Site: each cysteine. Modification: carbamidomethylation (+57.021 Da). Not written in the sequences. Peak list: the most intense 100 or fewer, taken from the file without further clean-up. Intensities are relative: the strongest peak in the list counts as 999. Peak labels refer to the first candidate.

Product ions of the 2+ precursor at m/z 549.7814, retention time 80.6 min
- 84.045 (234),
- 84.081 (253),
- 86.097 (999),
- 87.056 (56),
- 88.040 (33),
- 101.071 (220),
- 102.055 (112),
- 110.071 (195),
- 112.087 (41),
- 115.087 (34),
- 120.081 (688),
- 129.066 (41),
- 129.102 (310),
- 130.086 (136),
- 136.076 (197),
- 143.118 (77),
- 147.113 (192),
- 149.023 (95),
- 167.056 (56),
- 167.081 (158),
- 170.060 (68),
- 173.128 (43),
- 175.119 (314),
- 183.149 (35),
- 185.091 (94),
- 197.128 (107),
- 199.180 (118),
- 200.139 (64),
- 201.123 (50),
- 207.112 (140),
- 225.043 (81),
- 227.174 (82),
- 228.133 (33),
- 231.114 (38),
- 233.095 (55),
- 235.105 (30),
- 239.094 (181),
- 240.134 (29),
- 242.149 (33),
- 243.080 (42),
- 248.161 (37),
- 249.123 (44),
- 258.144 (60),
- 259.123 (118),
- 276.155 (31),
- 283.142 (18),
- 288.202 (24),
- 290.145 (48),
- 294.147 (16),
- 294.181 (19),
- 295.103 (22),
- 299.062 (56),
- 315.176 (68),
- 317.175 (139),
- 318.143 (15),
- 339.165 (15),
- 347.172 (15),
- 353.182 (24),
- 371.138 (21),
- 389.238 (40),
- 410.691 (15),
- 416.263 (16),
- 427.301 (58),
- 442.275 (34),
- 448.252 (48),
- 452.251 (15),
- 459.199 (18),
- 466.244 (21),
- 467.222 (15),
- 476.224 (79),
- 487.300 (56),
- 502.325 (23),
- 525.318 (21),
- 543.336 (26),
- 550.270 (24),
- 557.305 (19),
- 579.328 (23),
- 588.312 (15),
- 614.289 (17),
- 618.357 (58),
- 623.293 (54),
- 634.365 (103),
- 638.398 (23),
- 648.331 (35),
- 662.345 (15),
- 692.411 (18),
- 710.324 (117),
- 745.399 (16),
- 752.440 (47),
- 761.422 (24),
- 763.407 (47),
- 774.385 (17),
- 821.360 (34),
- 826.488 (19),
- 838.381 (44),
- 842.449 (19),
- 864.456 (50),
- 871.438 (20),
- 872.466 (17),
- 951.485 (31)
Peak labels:
y_1 175.12
y_2 288.20
y_3 416.26
y_4 487.30
y_5 634.37
y_6 763.41
y_7 864.46
y_8 951.49
b_2 235.11
y_6-H2O 745.40
b_3-H2O 318.14
a_2 207.11
internal FAQ 347.17
immonium E-H2O 84.05
immonium L/I 86.10
immonium Q 101.07
immonium E 102.06
immonium R-NH3 112.09
immonium F 120.08
Peptide call: FSTEFAQIR
Posterior probability: 0.99
Elemental formula: C50H75N13O15
Share of listed intensity explained: 40%
Bonds covered: 8 of 8
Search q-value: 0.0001
Neutral mass: 1097.548 Da
Likely co-fragmented peptide: EMQSFWDR [z=2] - y_2 290.15, y_3 476.22, y_4 623.29, y_5 710.32, y_6 838.38

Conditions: This sample is of Schistosoma mansoni origin. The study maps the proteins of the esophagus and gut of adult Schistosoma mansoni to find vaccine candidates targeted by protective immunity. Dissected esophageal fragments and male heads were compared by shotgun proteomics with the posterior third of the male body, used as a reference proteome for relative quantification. Experimental condition: material: male head; time: adult, 45 days after mouse infection; sex: male. Proteins were proteolysed with trypsin.